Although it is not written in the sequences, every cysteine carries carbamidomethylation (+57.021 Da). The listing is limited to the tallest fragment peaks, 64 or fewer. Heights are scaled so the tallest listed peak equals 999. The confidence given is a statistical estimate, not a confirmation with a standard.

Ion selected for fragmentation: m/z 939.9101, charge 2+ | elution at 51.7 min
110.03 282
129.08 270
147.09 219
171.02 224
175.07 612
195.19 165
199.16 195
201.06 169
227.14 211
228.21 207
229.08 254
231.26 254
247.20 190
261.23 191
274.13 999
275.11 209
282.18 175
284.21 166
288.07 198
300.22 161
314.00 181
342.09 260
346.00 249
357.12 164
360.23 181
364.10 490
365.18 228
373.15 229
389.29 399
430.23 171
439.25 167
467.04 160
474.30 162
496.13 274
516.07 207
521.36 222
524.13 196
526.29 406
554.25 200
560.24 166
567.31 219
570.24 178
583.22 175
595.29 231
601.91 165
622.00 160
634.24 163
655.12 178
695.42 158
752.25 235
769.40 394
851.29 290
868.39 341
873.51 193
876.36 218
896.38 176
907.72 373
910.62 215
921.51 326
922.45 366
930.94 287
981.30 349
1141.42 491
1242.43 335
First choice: DTM[Oxidation]LCTCLVNEHDVR, probability 0.99
Formula: C74H123N23O28S3
Explained intensity: 41%
Neutral mass: 1877.806 Da
Peak identities:
  175.07 y1
  274.13 y2
  389.29 y3
  526.29 y4
  655.12 y5
  769.40 y6
  868.39 y7
  981.30 y8
  1141.42 y9
  1242.43 y10
  622.00 y10(2+)
  364.10 b3
  752.25 y6-NH3
  851.29 y7-NH3
  199.16 b2-H2O
  346.00 b3-H2O
  930.94 precursor-H2O(2+)
  110.03 imm(H)

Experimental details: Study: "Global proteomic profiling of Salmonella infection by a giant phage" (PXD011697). Sample organism: Salmonella phage SPN3US. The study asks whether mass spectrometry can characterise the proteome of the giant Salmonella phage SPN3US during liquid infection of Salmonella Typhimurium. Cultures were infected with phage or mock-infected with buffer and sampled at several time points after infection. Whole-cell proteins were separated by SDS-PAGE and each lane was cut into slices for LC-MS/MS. The protease used was trypsin. For these measurements the instrument was Orbitrap Fusion Lumos. The fragment scans are low resolution (about ±0.5 m/z).